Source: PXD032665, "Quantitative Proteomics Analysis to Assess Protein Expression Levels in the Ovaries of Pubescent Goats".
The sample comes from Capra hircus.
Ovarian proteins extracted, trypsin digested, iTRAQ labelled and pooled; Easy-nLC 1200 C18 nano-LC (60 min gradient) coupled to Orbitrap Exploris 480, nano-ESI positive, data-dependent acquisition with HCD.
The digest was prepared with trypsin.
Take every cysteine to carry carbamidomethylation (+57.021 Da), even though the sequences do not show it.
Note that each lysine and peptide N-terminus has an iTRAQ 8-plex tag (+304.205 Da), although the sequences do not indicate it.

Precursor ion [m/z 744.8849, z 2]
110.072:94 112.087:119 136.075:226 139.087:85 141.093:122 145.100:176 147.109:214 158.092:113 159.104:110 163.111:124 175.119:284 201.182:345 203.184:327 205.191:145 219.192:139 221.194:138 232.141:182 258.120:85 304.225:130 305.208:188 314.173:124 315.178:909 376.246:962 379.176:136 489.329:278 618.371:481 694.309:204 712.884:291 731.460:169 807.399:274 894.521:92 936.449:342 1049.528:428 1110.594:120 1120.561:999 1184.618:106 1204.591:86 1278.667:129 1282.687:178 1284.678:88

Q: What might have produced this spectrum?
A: AIEIYTDM[Oxidation]GR, 99%

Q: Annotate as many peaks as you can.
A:
ion	m/z
y1	175.119
y2	232.141
y3	379.176
b1	376.246
b2	489.329
b3	618.371
b4	731.460
b5	894.521
b7	1110.594
y1-NH3	158.092
y3-CH4SO	315.178
y6-CH4SO	694.309
y7-CH4SO	807.399
y9-CH4SO	1049.528
precursor-CH4SO++	712.884
imm(R-NH3)	112.087
imm(Y)	136.075

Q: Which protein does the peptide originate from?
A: NSF attachment protein alpha (NAPA, A0A452FTQ1), residues 107 to 116 (not unique: other genes encoding it, 4).

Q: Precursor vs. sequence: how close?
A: Error in ppm: -3.0 (calculated m/z 744.8871).